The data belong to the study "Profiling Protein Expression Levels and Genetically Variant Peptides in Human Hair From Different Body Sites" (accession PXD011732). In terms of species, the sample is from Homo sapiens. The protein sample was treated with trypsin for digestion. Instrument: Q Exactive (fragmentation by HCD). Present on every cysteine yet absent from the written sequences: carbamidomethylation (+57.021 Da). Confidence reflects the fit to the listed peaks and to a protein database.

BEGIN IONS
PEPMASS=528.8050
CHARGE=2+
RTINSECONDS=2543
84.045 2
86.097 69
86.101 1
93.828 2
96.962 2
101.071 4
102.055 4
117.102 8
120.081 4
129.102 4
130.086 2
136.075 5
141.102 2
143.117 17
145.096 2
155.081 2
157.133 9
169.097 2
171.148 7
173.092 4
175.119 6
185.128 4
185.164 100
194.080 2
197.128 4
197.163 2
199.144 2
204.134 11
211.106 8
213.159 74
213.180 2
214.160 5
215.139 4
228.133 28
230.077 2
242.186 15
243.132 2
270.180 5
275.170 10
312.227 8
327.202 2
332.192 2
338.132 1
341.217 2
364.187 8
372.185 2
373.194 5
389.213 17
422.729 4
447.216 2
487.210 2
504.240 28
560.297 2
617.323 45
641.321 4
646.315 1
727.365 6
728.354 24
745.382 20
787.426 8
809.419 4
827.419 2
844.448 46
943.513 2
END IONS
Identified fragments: no ion series assigned
Putative peptide: unidentified
Measured neutral mass: 1055.595 Da